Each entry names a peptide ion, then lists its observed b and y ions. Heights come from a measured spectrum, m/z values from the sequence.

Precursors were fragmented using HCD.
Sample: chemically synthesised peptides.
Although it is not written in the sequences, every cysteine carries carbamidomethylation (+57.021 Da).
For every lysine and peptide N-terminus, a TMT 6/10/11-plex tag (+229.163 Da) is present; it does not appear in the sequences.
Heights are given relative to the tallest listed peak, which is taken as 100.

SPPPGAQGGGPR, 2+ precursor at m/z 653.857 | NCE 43
175.119	8 "y1"
272.172	8 "y2"
317.202	95 "b1"
329.193	4 "y3"
350.180	3 "y8++"
386.215	4 "y4"
398.707	48 "y9++"
414.255	4 "b2"
443.236	15 "y5"
447.233	70 "y10++"
495.759	19 "y11++"
571.295	6 "y6"
642.332	7 "y7"
665.382	6 "b5"
699.353	26 "y8"
796.406	77 "y9"
864.478	3 "b7"
893.459	57 "y10"
921.499	3 "b8"
978.521	3 "b9"
990.512	100 "y11"

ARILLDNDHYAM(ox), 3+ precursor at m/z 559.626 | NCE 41
166.053	8 "y1"
229.158	2 "b2++"
237.090	5 "y2"
342.242	1 "b4++"
398.784	1 "b5++"
456.297	23 "b6++"
457.308	2 "b2"
513.319	10 "b7++"
570.832	100 "b8++"
639.362	5 "b9++"
683.477	1 "b4"
911.588	5 "b6"
1025.630	1 "b7"
1140.657	12 "b8"

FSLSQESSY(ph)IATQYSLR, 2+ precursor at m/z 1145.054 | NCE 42
175.119	70 "y1"
288.203	15 "y2"
375.235	16 "y3"
377.239	87 "b1"
464.271	100 "b2"
538.298	24 "y4"
577.355	50 "b3"
664.387	40 "b4"
666.357	15 "y5"
767.405	18 "y6"
792.445	32 "b5"
838.442	18 "y7"
921.488	25 "b6"
951.526	9 "y8"
1008.520	19 "b7"
1095.552	16 "b8"
1338.582	11 "b9"
1368.620	11 "y11"

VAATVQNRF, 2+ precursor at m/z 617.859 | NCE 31
166.086	3 "y1"
322.187	6 "y2"
329.239	69 "b1"
400.276	32 "b2"
436.230	5 "y3"
471.313	30 "b3"
535.319	50 "b8++"
564.289	9 "y4"
572.361	65 "b4"
663.357	11 "y5"
671.429	58 "b5"
764.405	18 "y6"
799.488	34 "b6"
835.442	29 "y7"
906.479	100 "y8"
913.530	12 "b7"

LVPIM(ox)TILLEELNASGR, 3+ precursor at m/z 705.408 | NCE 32
175.119	7 "y1"
232.140	18 "y2"
319.172	23 "y3"
343.254	7 "b1"
390.210	15 "y4"
442.323	60 "b2"
504.252	54 "y5"
617.337	45 "y6"
652.460	79 "b4"
746.379	51 "y7"
799.495	25 "b5"
875.422	100 "y8"
900.543	49 "b6"
988.506	99 "y9"
1013.627	27 "b7"
1101.590	98 "y10"
1126.711	16 "b8"
1214.674	6 "y11"
1315.722	8 "y12"

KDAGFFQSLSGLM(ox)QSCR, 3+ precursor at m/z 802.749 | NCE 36
175.119	20 "y1"
294.218	5 "b1++"
335.150	7 "y2"
351.731	73 "b2++"
387.250	12 "b3++"
415.760	27 "b4++"
422.182	10 "y3"
489.295	68 "b5++"
550.240	12 "y4"
562.829	63 "b6++"
587.428	5 "b1"
626.858	100 "b7++"
670.374	76 "b8++"
697.276	7 "y5"
702.455	12 "b2"
726.916	22 "b9++"
770.432	39 "b10++"
798.943	24 "b11++"
830.514	12 "b4"
855.485	12 "b12++"
867.381	12 "y7"
929.003	5 "b13++"
954.413	22 "y8"
977.582	22 "b5"
1067.497	7 "y9"
1124.651	22 "b6"
1154.529	15 "y10"
1252.709	7 "b7"
1282.588	5 "y11"
1339.741	5 "b8"

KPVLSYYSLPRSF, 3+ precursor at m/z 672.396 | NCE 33
166.086	14 "y1"
253.118	8 "y2"
294.218	100 "b1++"
342.744	12 "b2++"
392.278	75 "b3++"
409.219	2 "y3"
448.820	71 "b4++"
492.336	71 "b5++"
506.272	35 "y4"
573.868	44 "b6++"
587.428	39 "b1"
619.356	12 "y5"
655.400	30 "b7++"
698.916	35 "b8++"
706.388	35 "y6"
714.880	1 "y12++"
755.458	6 "b9++"
783.549	3 "b3"
803.984	2 "b10++"
869.452	23 "y7"
896.633	3 "b4"
983.665	4 "b5"
1032.515	13 "y8"
1119.547	21 "y9"
1146.729	2 "b6"
1232.631	10 "y10"
1428.752	15 "y12"

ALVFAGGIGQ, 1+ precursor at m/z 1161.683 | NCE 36
147.076	1 "y1"
204.098	3 "y2"
301.207	51 "b1"
414.291	100 "b2"
513.360	90 "b3"
660.428	52 "b4"
731.465	22 "b5"
788.487	20 "b6"
845.508	31 "b7"
958.592	5 "b8"
1015.614	2 "b9"

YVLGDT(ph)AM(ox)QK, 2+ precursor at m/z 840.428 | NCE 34
376.276	54 "y1"
393.234	100 "b1"
492.302	91 "b2"
504.334	27 "y2"
605.386	46 "b3"
651.370	6 "y3"
662.407	18 "b4"
722.407	15 "y4"
777.434	54 "b5"

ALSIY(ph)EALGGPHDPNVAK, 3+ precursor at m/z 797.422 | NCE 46
301.207	97 "b1"
376.276	81 "y1"
414.291	75 "b2"
447.313	75 "y2"
501.323	100 "b3"
505.285	5 "y7++"
546.381	26 "y3"
614.407	74 "b4"
660.424	14 "y4"
757.477	80 "y5"
857.437	24 "b5"
872.504	9 "y6"
986.480	33 "b6"
1057.517	19 "b7"
1170.601	3 "b8"
1227.622	2 "b9"
1284.644	3 "b10"

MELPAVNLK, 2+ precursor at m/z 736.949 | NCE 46
361.211	50 "b1"
376.276	26 "y1"
489.360	13 "y2"
490.253	100 "b2"
700.390	10 "b4"
702.471	5 "y4"
771.427	13 "b5"
773.508	2 "y5"
870.561	10 "y6"
984.539	2 "b7"

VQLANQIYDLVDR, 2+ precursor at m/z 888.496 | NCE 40
175.119	95 "y1"
290.146	14 "y2"
329.239	56 "b1"
389.214	10 "y3"
457.297	79 "b2"
502.298	100 "y4"
570.381	36 "b3"
617.325	9 "y5"
641.418	36 "b4"
755.461	27 "b5"
780.389	11 "y6"
883.520	37 "b6"
893.473	8 "y7"
996.604	9 "b7"
1021.531	4 "y8"
1135.574	8 "y9"
1159.667	3 "b8"
1206.611	15 "y10"
1274.694	11 "b9"
1319.695	9 "y11"
1447.754	9 "y12"